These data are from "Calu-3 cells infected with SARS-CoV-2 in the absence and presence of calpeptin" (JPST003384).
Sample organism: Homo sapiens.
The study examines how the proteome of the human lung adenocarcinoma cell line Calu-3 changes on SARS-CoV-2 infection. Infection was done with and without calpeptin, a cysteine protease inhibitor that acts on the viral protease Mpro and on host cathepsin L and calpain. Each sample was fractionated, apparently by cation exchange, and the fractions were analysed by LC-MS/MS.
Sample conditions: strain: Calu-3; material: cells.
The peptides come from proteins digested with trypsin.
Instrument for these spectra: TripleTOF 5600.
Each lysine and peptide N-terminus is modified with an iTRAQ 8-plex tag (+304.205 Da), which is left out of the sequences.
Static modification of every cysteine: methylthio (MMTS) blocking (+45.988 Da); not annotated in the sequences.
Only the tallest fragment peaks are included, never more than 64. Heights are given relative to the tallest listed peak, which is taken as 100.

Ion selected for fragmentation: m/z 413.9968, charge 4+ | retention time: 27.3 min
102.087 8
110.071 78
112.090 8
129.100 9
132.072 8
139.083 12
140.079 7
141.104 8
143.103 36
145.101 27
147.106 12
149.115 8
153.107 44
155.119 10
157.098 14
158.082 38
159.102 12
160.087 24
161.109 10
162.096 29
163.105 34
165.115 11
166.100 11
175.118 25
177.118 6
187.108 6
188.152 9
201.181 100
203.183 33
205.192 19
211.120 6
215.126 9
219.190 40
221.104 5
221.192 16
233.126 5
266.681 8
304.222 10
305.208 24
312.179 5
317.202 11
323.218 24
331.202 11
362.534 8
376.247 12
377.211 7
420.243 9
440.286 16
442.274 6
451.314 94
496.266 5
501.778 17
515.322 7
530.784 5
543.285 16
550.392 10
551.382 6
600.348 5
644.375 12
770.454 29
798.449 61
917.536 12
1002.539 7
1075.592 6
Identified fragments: 451.314 = y1 +K, 550.392 = y2 +V, 376.247 = b1 +A, 266.681 = b2²⁺ +R, 331.202 = b3²⁺ +E, 798.449 = b4 +H, 1002.539 = b6 +FG, 501.778 = b6²⁺, 515.322 = b2-NH3, 644.375 = b3-NH3, 543.285 = b7-H2O²⁺, 770.454 = a4, 110.071 = immonium H
Ranked matches:
- AREHFGTVK | high, 99%
PTMs: only the fixed ones; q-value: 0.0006; Protein: Translin (TSN, Q15631); Protein positions: 61-69; Neutral mass: 1651.958 Da